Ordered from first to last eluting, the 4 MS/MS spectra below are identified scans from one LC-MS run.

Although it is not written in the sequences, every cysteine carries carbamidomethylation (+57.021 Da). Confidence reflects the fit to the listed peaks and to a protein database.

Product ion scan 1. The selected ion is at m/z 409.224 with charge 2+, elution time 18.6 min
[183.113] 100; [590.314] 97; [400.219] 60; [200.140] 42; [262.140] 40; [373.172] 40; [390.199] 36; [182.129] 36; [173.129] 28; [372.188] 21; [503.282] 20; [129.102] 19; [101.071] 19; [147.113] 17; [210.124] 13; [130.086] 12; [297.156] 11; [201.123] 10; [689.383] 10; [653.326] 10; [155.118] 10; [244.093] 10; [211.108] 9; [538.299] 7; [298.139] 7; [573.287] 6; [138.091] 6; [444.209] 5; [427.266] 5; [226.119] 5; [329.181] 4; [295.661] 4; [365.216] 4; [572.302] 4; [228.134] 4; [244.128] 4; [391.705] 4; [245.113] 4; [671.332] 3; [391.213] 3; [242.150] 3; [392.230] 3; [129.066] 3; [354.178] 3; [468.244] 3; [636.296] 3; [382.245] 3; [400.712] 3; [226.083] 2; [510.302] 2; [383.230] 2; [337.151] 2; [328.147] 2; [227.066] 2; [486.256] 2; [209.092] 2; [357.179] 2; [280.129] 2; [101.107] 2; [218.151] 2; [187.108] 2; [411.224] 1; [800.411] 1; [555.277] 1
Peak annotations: 147.11: y1 | 262.14: y2 | 390.20: y3 | 503.28: y4 | 590.31: y5 | 295.66: y5 2+ | 689.38: y6 | 228.13: b2 | 671.33: b6 | 129.10: y1-H2O | 130.09: y1-NH3 | 244.13: y2-H2O | 245.11: y2-NH3 | 372.19: y3-H2O | 373.17: y3-NH3 | 486.26: y4-NH3 | 572.30: y5-H2O | 573.29: y5-NH3 | 210.12: b2-H2O | 211.11: b2-NH3 | 297.16: b3-H2O | 298.14: b3-NH3 | 411.22: b4-NH3 | 538.30: b5-H2O | 653.33: b6-H2O | 101.07: a1 | 200.14: a2 | 400.22: p-H2O 2+ | 400.71: p-NH3 2+ | 173.13: int. SL-CO | 183.11: int. SL-H2O | 187.11: int. VS | 201.12: int. SL | 242.15: int. LQ | 244.09: int. QD | 329.18: int. SLQ | 357.18: int. LQD | 444.21: int. SLQD | 101.11: imm K
Best match: QVSLQDK (high)
Modifications: none; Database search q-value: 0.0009; Specificity: one end was not made by the enzyme

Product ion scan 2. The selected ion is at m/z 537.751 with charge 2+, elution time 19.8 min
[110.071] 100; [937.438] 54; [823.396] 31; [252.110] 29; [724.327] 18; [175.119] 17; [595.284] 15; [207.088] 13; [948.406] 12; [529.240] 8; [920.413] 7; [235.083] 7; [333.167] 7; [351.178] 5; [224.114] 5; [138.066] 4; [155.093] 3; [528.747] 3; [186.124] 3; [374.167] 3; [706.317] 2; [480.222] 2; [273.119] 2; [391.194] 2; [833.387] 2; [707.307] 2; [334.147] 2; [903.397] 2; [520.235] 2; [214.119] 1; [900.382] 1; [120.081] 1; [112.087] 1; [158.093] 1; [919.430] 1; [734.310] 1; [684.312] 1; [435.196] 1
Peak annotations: 175.12: y1 | 391.19: y3 | 595.28: y5 | 724.33: y6 | 823.40: y7 | 937.44: y8 | 252.11: b2 | 351.18: b3 | 480.22: b4 | 684.31: b6 | 900.38: b8 | 158.09: y1-NH3 | 273.12: y2-NH3 | 374.17: y3-NH3 | 706.32: y6-H2O | 707.31: y6-NH3 | 919.43: y8-H2O | 920.41: y8-NH3 | 235.08: b2-NH3 | 333.17: b3-H2O | 224.11: a2 | 528.75: p-H2O 2+ | 529.24: p-NH3 2+ | 186.12: int. NV-CO | 214.12: int. NV | 110.07: imm H | 112.09: imm R-NH3 | 120.08: imm F
Best match: HNVEGFTDR (high)
Modifications: none; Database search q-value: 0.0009; From protein: Segment polarity protein dishevelled homolog DVL-3 (DVL3, Q92997); Protein positions: 453-461; Specificity: one end was not made by the enzyme

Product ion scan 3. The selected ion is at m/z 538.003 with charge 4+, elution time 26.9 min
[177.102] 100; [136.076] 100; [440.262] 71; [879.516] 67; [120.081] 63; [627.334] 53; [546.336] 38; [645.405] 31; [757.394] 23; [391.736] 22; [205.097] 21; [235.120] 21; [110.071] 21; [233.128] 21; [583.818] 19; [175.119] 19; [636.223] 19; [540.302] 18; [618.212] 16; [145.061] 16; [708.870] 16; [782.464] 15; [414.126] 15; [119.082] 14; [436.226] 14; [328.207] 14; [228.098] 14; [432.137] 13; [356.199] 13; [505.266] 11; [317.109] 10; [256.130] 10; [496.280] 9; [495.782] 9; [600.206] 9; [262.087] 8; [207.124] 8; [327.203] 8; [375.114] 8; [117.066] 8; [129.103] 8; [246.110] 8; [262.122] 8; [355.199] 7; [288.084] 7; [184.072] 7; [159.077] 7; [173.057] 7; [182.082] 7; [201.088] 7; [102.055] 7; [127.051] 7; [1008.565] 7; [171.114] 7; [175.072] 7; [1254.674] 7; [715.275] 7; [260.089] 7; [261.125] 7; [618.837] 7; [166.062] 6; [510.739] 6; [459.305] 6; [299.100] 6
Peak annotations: 175.12: y1 | 459.31: y4 | 546.34: y5 | 645.41: y6 | 782.46: y7 | 391.74: y7 2+ | 879.52: y8 | 440.26: y8 2+ | 1008.57: y9 | 540.30: y10 2+ | 583.82: y11 2+ | 627.33: y12 2+ | 708.87: y13 2+ | 757.39: y14 2+ | 505.27: y14 3+ | 205.10: b2 | 262.12: b3 | 636.22: b7 | 495.78: y9-H2O 2+ | 618.21: b7-H2O | 715.28: b8-H2O | 177.10: a2 | 117.07: int. GS-CO | 127.05: int. GS-H2O | 145.06: int. GS | 159.08: int. SA | 173.06: int. GD | 175.07: int. SS | 201.09: int. AE | 207.12: int. PH-CO | 228.10: int. SSA-H2O | 233.13: int. PY-CO | 235.12: int. PH | 246.11: int. SSA | 260.09: int. SGD | 261.13: int. PY | 288.08: int. GDD | 317.11: int. GSGD | 375.11: int. SGDD | 102.06: imm E | 110.07: imm H | 120.08: imm F | 136.08: imm Y | 496.28: y9-H2O 2+ M+1
Best match: GFGSGDDPYSSAEPHVSGVKR (high)
Modifications: none; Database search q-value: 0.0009; From protein: Transcription intermediary factor 1-beta (TRIM28, Q13263); Protein positions: 450-470; Specificity: one end was not made by the enzyme

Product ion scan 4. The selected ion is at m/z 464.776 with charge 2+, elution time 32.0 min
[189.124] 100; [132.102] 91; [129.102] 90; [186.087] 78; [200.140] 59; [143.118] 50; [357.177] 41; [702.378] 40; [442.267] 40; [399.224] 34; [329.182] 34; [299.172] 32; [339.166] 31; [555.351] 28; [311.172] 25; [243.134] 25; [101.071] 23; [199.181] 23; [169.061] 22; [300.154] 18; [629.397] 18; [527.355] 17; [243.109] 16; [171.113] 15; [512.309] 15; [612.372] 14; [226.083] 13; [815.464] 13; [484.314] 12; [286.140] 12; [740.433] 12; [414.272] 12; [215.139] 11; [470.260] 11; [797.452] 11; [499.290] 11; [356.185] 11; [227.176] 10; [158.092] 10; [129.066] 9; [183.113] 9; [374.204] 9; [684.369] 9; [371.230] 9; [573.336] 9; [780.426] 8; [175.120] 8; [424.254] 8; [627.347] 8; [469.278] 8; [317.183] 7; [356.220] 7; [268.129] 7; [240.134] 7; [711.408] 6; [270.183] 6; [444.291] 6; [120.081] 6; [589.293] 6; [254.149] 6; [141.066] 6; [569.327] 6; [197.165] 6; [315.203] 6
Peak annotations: 132.10: y1 | 189.12: y2 | 317.18: y3 | 374.20: y4 | 200.14: b2 | 329.18: b3 | 442.27: b4 | 555.35: b5 | 612.37: b6 | 740.43: b7 | 797.45: b8 | 171.11: y2-H2O | 299.17: y3-H2O | 300.15: y3-NH3 | 357.18: y4-NH3 | 470.26: y5-NH3 | 711.41: y7-H2O | 183.11: b2-NH3 | 311.17: b3-H2O | 424.25: b4-H2O | 780.43: b8-NH3 | 414.27: a4 | 527.36: a5 | 158.09: int. GQ-CO | 186.09: int. GQ | 199.18: int. LL-CO | 215.14: int. EL-CO | 227.18: int. LL | 243.11: int. GQG | 243.13: int. EL | 356.22: int. ELL | 371.23: int. KEL | 484.31: int. KELL | 101.07: imm Q
Best match: AKELLGQGL (high)
Modifications: none; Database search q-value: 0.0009; Specificity: one end was not made by the enzyme

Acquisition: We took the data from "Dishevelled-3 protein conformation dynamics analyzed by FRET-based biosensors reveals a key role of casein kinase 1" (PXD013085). This sample is of Homo sapiens origin. Digested with trypsin. Fragmentation type: HCD.